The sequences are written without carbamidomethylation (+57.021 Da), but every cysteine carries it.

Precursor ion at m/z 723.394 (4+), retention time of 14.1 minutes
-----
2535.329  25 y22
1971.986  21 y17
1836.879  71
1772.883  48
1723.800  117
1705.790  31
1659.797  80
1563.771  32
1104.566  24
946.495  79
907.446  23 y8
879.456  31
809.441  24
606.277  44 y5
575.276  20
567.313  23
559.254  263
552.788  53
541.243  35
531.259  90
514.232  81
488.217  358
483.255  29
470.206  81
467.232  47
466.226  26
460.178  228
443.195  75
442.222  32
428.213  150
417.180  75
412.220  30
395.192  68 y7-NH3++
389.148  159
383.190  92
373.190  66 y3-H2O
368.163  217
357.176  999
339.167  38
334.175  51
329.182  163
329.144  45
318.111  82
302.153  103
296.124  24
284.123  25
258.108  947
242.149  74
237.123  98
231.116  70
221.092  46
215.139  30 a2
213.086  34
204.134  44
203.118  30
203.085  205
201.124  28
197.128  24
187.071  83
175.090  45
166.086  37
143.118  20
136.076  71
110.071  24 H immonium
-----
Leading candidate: ELISLLHLSLLHLEEDKTTVSQESR, probability 60%; alternatively something unlisted, probability 40%

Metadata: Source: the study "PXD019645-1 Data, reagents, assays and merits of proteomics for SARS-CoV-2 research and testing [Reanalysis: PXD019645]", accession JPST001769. Proteolysis was carried out with trypsin. Run on Orbitrap Fusion Lumos.